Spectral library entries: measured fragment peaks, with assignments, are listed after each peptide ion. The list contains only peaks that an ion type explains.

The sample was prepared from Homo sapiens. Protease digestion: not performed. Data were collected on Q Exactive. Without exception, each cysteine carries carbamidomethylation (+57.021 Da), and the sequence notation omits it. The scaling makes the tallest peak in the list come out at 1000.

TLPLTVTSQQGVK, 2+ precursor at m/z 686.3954
1157.646 [1000] [y11]
947.516 [735] [y9]
183.149 [395] [int. LP-CO]
747.395 [332] [y7]
187.145 [293] [a2]
211.144 [192] [int. LP]
129.103 [167] [y1-H2O]
1060.597 [115] [y10]
215.138 [105] [b2]
312.191 [83] [b3]
846.460 [75] [y8]
303.205 [72] [y3]
646.350 [63] [y6]
Confidence: 0.99